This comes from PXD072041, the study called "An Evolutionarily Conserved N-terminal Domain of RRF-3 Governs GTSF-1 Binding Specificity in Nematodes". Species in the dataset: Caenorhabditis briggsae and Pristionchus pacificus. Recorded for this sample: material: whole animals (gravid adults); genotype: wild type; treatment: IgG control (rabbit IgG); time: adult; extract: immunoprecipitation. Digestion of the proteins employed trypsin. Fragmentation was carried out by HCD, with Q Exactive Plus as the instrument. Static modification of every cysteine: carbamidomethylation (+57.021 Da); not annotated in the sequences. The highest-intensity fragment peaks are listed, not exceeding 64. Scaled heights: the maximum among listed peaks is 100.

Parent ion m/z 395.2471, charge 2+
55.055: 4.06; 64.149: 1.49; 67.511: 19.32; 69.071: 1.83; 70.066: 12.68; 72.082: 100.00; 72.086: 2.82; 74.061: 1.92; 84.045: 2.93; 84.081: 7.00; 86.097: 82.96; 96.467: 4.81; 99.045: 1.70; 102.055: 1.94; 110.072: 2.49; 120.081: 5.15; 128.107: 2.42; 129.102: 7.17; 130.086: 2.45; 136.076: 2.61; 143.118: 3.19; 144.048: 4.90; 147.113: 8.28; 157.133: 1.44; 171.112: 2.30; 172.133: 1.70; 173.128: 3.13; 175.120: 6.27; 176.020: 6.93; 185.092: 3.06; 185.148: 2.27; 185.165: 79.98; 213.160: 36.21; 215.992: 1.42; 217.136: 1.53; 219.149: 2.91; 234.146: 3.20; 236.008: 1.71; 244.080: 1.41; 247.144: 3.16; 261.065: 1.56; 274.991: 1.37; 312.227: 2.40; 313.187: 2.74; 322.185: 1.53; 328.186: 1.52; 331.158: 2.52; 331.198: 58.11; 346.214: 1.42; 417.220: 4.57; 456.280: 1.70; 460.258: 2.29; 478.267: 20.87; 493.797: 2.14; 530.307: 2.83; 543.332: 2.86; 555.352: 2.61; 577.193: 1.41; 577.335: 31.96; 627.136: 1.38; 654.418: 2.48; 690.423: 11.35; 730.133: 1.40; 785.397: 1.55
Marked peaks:
| m/z | ion |
|---|---|
| 147.11 | y1 |
| 234.15 | y2 |
| 331.20 | y3 |
| 478.27 | y4 |
| 577.34 | y5 |
| 690.42 | y6 |
| 213.16 | b2 |
| 312.23 | b3 |
| 129.10 | y1-18 |
| 130.09 | y1-17 |
| 313.19 | y3-18 |
| 460.26 | y4-18 |
| 185.17 | a2 |
| 185.09 | int(PS) |
| 219.15 | int(VF-28) |
| 247.14 | int(VF) |
| 70.07 | P immonium |
| 72.08 | V immonium |
| 84.08 | K-17 immonium |
| 86.10 | L/I immonium |
| 120.08 | F immonium |
Best candidate: VLVFPSK (confidence 99%)
Calculated monoisotopic mass: 788.4796 Da
Precursor error: +0.0 ppm
Bond coverage: 6 of 6
Precursor neutral mass: 788.480 Da
Residues the ladder does not order: none